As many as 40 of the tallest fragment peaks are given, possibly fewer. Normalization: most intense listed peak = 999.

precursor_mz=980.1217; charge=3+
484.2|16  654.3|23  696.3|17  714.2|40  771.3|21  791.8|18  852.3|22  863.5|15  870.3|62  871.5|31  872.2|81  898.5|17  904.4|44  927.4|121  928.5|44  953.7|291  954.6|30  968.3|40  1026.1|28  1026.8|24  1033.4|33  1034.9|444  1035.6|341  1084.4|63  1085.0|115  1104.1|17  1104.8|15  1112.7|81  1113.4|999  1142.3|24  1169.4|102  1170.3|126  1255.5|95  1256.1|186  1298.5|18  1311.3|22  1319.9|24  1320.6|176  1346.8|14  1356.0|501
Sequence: VEAED(cam)LGVYYC(cam)FQGSHVPYTFGGGTK (0.70); alternatively VEAE(cam)DLGVYYC(cam)FQGSHVPYTFGGGTK (0.15); alternatively something unlisted (0.15)
These differ only in where the modification sits.
Observed mass: 2937.343 Da
Peaks accounted for for the first candidate: 654.3 = y13^2, 714.2 = b6, 771.3 = b7, 852.3 = b8-H2O, 870.3 = b8, 872.2 = y16^2, 927.4 = y9, 928.5 = y9 13C, 953.7 = y17^2, 1033.4 = b9, 1034.9 = y18^2, 1084.4 = y19^2, 1113.4 = y20^2, 1169.4 = y21^2, 1255.5 = y22^2, 1320.6 = y23^2, 1356.0 = y24^2

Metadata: The peptides result from digestion with trypsin. Which instrument? LTQ Orbitrap. Fragment masses are of low resolution, good to about 0.5 m/z.